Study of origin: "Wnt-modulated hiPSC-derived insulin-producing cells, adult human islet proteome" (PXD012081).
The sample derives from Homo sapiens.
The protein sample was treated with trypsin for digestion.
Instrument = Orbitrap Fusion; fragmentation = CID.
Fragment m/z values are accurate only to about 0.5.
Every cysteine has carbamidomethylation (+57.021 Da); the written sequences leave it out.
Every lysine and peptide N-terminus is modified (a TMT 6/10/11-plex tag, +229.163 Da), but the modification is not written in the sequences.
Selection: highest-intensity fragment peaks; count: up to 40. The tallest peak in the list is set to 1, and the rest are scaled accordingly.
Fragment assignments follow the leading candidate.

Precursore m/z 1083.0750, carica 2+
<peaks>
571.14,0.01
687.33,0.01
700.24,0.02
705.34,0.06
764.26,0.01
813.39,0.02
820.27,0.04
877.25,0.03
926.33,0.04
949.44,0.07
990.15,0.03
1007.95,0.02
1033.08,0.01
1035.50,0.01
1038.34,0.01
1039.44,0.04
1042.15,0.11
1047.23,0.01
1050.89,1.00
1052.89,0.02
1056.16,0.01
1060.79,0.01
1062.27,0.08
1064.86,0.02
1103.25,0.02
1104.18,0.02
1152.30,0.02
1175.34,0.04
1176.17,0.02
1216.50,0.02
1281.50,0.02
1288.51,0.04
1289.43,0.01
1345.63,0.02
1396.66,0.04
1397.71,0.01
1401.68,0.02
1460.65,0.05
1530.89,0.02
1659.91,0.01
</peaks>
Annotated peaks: 705.34 -> y4, 820.27 -> y5 +D, 949.44 -> y6 +E, 1062.27 -> y7 +L, 1175.34 -> y8 +L, 1288.51 -> y9 +L, 877.25 -> b5, 990.15 -> b6 +L, 1103.25 -> b7 +L, 1216.50 -> b8 +L, 1460.65 -> b10 +ED, 1104.18 -> b7 isotope, 1176.17 -> y8 isotope, 1289.43 -> y9 isotope
Interpretation: M[+15.9949]EEEILLLEDQNSK
Probability correct: 0.99
Modified residues: oxidation on M1 | Calculated monoisotopic mass: 2164.1339 Da | Backbone bonds with an ion: 6 of 13 | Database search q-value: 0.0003 | Protein match: Myosin-10 (MYH10, P35580) | Protein positions: 983-996 | Species: Homo sapiens | Neutral mass: 2164.135 Da | Order not shown by the fragments: M1-I5, Q11-K14